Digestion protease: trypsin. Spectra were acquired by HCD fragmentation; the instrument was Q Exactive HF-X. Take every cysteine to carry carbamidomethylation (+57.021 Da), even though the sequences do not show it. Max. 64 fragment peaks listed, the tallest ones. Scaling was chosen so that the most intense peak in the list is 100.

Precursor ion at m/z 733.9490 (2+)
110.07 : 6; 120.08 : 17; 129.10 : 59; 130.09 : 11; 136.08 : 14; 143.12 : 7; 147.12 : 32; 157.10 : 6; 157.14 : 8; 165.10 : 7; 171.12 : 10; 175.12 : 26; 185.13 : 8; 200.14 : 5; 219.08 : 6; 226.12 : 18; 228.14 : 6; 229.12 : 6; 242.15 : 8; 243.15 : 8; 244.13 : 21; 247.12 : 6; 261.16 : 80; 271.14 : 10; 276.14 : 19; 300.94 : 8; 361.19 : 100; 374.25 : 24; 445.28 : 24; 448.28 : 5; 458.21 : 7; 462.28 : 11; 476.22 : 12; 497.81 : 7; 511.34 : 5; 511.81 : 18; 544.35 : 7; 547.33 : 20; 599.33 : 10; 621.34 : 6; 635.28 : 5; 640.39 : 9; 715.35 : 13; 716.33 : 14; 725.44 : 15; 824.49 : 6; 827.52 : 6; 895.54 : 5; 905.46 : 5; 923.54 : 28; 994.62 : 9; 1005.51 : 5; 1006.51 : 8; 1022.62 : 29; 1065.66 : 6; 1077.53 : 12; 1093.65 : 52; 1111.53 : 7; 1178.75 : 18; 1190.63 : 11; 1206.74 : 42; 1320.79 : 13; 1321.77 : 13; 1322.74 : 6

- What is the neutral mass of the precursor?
  Mass (neutral) 1465.883 Da, computed as (m/z − 1.00728) × 2.

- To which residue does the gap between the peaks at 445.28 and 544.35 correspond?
  Subtraction gives 99.07, which matches the residue mass of valine (V) (99.07).

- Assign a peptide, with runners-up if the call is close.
  GIALREPSVVAINK
Probability correct: 99%
Competing matches: none found

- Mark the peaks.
  y1-H2O 129.10
y1-NH3 130.09
a2 143.12
y1 147.12
int(IA-CO) 157.14
b2 171.12
int(IA) 185.13
int(IN-CO) 200.14
int(IN) 228.14
b3 242.15
y2-H2O 243.15
y2-NH3 244.13
y2 261.16
y3 374.25
y4 445.28
b9++ 462.28
b5 511.34
b10++ 511.81
y5 544.35
b11++ 547.33
b6 640.39
parent-NH3++ 725.44
y8 827.52
b9 923.54
a10 994.62
b10 1022.62
a11 1065.66
b11 1093.65
a12 1178.75
b12 1206.74
b13 1320.79

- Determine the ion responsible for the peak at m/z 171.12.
  The identity of the m/z 171.12 peak is b2: the first 2 residues (GI), charge 1+.

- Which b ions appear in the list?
  b2, b3, b5, b6, b9, b10, b11, b12 and b13.

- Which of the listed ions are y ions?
  y1, y2, y3, y4, y5 and y8.